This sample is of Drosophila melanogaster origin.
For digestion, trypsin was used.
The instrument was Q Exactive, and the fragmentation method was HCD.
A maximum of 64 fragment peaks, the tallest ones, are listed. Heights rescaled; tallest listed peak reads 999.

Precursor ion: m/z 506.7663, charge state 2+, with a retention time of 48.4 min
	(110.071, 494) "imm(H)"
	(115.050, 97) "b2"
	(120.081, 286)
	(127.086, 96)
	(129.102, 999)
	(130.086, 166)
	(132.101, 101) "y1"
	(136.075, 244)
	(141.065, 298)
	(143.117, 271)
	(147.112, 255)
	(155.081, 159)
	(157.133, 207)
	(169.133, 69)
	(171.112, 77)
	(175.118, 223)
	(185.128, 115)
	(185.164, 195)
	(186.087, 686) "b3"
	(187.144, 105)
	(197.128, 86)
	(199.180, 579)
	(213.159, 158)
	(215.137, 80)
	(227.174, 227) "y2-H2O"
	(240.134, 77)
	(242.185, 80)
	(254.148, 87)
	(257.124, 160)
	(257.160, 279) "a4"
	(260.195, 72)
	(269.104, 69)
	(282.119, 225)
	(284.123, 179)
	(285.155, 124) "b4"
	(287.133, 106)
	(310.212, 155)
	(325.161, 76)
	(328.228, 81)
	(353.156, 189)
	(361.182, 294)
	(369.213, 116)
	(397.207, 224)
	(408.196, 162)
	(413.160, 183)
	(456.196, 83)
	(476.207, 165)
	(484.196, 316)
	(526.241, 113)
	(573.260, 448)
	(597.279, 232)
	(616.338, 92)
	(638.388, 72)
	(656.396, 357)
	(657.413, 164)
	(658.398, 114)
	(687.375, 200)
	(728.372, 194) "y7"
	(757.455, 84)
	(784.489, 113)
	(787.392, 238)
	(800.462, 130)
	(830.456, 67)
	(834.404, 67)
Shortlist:
* GGAVAGSHMLL, tentative, 45%
* something else, tentative, 55%
Neutral mass: 1011.518 Da